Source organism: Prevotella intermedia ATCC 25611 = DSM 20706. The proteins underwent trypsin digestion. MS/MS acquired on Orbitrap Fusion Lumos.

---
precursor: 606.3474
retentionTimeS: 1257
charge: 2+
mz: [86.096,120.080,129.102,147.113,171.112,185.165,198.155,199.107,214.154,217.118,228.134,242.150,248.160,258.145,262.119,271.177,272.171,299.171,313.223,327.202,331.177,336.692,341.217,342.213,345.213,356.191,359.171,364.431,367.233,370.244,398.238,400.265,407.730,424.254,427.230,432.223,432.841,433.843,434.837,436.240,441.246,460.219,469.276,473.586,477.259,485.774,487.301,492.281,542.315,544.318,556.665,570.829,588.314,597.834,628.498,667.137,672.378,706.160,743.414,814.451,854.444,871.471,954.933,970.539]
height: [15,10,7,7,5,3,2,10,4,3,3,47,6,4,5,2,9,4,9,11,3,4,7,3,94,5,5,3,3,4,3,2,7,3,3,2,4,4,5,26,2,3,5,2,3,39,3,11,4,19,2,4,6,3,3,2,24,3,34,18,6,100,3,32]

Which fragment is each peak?
86.096 = L/I immonium; 171.112 = internal GI; 214.154 = a3+; 228.134 = internal VGA; 242.150 = b3+; 272.171 = y2+; 299.171 = internal VGAA; 313.223 = a4+; 327.202 = internal GIVG; 336.692 = y6++; 341.217 = b4+; 370.244 = a5+; 398.238 = b5+; 400.265 = y3+; 407.730 = y8++; 427.230 = y9-H2O++; 436.240 = y9++; 469.276 = b6+; 477.259 = y10-NH3++; 485.774 = y10++; 487.301 = y4+; 542.315 = y11++; 544.318 = y5+; 570.829 = y12++; 597.834 = p-NH3++; 672.378 = y6+; 743.414 = y7+; 814.451 = y8+; 854.444 = y9-NH3+; 871.471 = y9+; 970.539 = y10+

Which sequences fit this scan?
AGIVGAAQGSKPR
P(correct): 99%

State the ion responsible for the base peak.
The ion y9+ gives the peak at m/z 871.471; it corresponds to the last 9 residues (GAAQGSKPR), charge 1+.

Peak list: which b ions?
b3, b4, b5 and b6.

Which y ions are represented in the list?
y2, y3, y4, y5, y6, y7, y8, y9, y10, y11 and y12.

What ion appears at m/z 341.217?
m/z: 341.217 | Ion: b4+ | Description: the first 4 residues (AGIV), charge 1+